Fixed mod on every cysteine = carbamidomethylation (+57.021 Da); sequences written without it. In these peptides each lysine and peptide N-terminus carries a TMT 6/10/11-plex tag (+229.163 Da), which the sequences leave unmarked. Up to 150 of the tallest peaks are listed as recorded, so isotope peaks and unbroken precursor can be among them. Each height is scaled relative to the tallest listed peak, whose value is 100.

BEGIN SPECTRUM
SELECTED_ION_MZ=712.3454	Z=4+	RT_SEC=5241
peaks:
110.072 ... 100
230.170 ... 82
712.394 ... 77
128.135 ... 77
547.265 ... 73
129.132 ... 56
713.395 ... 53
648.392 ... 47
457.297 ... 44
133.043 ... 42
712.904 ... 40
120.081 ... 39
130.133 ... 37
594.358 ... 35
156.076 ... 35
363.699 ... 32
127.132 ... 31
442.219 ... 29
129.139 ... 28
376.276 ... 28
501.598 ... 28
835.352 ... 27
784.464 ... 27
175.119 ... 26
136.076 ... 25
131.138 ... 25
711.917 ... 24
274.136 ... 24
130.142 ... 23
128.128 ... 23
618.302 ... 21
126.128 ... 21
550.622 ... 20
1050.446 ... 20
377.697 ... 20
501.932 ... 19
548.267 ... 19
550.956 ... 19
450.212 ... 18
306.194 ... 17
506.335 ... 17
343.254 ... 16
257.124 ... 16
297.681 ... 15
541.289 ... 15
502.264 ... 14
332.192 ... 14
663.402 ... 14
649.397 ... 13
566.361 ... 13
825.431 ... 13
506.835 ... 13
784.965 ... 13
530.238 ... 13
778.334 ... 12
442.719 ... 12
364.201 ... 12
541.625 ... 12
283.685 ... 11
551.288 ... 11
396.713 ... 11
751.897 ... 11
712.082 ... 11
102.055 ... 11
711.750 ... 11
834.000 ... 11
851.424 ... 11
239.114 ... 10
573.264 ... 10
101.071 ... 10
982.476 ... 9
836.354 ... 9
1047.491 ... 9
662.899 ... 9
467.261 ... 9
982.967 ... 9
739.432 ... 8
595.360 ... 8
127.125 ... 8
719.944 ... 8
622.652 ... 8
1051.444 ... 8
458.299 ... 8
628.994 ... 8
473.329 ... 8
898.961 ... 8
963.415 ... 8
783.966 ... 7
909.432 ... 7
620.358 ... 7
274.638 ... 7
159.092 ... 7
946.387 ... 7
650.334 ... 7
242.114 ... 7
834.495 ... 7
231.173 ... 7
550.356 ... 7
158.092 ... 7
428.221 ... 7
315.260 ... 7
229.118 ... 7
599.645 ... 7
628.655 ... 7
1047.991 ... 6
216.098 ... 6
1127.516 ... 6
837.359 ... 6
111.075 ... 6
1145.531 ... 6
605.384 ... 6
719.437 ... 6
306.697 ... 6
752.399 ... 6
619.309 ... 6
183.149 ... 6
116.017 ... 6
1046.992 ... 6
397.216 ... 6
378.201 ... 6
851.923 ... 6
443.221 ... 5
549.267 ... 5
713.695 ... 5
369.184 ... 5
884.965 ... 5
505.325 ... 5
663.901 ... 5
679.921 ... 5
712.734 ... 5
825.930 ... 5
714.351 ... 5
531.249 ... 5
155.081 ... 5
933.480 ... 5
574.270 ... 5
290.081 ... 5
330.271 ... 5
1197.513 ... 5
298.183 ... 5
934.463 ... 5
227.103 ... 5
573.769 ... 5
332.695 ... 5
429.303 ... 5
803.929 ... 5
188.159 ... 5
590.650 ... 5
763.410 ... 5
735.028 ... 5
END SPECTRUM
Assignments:
175.119	y1+
450.212	y4+
547.265	y5+
274.136	y5++
618.302	y6+
778.334	y7+
835.352	y8+
963.415	y9+
1050.446	y10+
1197.513	y11+
851.424	y13++
982.476	y15++
1046.992	y16++
343.254	b1+
457.297	b2+
594.358	b3+
297.681	b3++
377.697	b4++
442.219	b5++
1145.531	b7+
573.264	b7++
751.897	b8++
501.598	b8+++
825.431	b9++
550.622	b9+++
898.961	b10++
599.645	b10+++
628.655	b11+++
158.092	y1-NH3+
530.238	y5-NH3+
946.387	y9-NH3+
369.184	b4-NH3++
1127.516	b7-H2O+
933.480	b11-H2O++
315.260	a1+
429.303	a2+
566.361	a3+
155.081	int. PG
216.098	int. SQ
242.114	int. PGS
290.081	int. CE
620.358	int. FDK
739.432	int. KFFS
101.071	Imm-Q
102.055	Imm-E
110.072	Imm-H
120.081	Imm-F
133.043	Imm-C(cam)
230.170	intact tag
126.128	reporter
127.125	reporter
127.132	reporter
128.128	reporter
128.135	reporter
129.132	reporter
129.139	reporter
130.133	reporter
130.142	reporter
131.138	reporter
111.075	Imm-H 13C
231.173	intact tag 13C
274.638	y5++ 13C
298.183	b3++ 13C
378.201	b4++ 13C
442.719	b5++ 13C
443.221	b5++ 13C2
458.299	b2+ 13C
501.932	b8+++ 13C
502.264	b8+++ 13C2
548.267	y5+ 13C
549.267	y5+ 13C2
550.956	b9+++ 13C
551.288	b9+++ 13C2
573.769	b7++ 13C
574.270	b7++ 13C2
595.360	b3+ 13C
619.309	y6+ 13C
628.994	b11+++ 13C
752.399	b8++ 13C
825.930	b9++ 13C
836.354	y8+ 13C
837.359	y8+ 13C2
851.923	y13++ 13C
1047.491	y16++ 13C
1047.991	y16++ 13C2
1051.444	y10+ 13C
Likeliest peptide: INHCEFDKFFSQGCAPGSMR (high)
Calculated mass: 2845.3504 Da; Error: +0.7 ppm; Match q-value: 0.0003; Observed mass: 2845.352 Da; Residues whose order the peaks leave open: F6-D7, G17-M19

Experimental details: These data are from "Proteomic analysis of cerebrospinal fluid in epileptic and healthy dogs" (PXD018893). The sample analysed here came from Canis lupus familiaris. Sample details: material: cerebrospinal fluid. Cleavage enzyme: trypsin. The mass spectrometer used for acquisition was Q Exactive Plus.